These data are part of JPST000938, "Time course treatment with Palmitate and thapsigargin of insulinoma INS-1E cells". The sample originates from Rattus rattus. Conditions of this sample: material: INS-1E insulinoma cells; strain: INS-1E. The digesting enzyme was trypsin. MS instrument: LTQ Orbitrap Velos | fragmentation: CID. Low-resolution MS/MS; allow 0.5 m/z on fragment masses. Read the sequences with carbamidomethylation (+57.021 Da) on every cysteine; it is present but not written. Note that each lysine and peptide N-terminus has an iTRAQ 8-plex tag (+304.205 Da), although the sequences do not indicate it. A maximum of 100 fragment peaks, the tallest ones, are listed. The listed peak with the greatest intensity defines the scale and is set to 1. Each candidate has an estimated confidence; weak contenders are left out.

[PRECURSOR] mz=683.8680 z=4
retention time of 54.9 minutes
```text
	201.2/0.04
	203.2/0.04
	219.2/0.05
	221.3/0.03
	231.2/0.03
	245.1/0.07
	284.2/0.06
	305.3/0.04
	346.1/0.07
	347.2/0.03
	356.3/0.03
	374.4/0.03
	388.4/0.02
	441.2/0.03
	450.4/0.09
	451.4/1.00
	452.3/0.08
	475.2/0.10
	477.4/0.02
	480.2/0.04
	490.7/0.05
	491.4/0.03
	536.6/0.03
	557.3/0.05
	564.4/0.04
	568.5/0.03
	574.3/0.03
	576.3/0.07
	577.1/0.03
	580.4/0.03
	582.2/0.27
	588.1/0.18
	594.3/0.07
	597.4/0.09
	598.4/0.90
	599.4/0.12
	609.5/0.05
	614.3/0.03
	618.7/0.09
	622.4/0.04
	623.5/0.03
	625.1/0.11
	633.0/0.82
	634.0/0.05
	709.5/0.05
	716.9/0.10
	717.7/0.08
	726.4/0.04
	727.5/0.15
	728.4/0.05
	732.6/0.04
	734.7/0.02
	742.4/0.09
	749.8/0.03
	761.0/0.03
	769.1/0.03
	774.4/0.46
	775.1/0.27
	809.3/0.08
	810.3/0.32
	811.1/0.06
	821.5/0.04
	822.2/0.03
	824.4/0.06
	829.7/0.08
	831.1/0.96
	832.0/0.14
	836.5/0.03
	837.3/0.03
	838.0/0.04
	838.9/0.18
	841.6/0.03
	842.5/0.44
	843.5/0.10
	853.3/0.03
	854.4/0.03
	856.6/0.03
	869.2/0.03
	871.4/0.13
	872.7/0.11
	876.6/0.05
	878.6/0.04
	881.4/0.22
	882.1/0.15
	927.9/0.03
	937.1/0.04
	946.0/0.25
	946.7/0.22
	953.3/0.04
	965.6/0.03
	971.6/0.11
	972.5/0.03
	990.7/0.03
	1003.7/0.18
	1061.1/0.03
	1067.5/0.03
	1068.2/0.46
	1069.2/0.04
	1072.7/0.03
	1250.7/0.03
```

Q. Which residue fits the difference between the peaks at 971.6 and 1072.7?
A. The peaks are 101.1 apart, matching threonine (T) with residue mass 101.0.

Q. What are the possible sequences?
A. CRLFVGNLPADITEDEFK - 99%

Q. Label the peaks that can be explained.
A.
451.4 → y1+
831.1 → b12++
598.4 → y2+
633.0 → b8++
1068.2 → b16++
774.4 → b11++
842.5 → y4+
946.0 → b14++
881.4 → b13++ or b4+
1003.7 → b15++
727.5 → y3+
599.4 → y2+ 13C
872.7 → b13-H2O++
971.6 → y5+
843.5 → y4+ 13C
716.9 → b10++
452.3 → y1+ 13C
728.4 → y3+ 13C
580.4 → y2-H2O+
1072.7 → y6+
972.5 → y5+ 13C

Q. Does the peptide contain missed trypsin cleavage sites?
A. 1, after R2.

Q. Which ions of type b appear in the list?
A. b8, b10, b11, b12, b14, b15 and b16.